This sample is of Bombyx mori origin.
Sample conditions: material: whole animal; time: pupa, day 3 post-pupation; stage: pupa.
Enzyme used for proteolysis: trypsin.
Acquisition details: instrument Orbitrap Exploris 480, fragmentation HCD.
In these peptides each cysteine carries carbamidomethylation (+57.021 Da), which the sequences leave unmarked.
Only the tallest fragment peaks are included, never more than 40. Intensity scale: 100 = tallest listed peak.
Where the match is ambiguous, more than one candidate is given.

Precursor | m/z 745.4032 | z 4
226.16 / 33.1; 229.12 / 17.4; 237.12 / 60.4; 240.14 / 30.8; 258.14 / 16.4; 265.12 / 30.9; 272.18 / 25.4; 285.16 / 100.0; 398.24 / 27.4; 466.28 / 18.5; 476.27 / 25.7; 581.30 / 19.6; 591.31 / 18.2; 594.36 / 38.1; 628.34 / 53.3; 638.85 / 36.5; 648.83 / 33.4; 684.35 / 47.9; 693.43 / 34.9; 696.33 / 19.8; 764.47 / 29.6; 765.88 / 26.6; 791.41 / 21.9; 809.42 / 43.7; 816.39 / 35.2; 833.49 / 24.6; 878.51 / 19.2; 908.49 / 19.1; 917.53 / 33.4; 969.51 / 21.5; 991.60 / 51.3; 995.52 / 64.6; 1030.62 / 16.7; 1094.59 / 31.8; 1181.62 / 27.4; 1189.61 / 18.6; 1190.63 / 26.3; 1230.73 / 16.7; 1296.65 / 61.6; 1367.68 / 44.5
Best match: GNLIPKPASLVASVTYAN(deam)SVSVLDDKYR (firm)
Elemental formula: C133H216N34O43
Calculated mass: 2977.5761 Da
Explained intensity: 71%
Measured neutral mass: 2977.584 Da
Assignments: 226.16 = PK internal, 229.12 = LD internal, 237.12 = TY-CO internal, 240.14 = VAS-H2O internal, 258.14 = VAS internal, 265.12 = TY internal, 285.16 = b3, 398.24 = b4, 466.28 = y3, 581.30 = y4, 591.31 = y10++, 594.36 = PKPASL internal, 648.83 = y11++, 684.35 = y12++, 696.33 = y5, 765.88 = y13++, 791.41 = y6-H2O, 809.42 = y6, 878.51 = b9, 908.49 = y7, 991.60 = b10, 995.52 = y8, 1094.59 = y9, 1181.62 = y10, 1230.73 = b13-H2O, 1296.65 = y11, 1367.68 = y12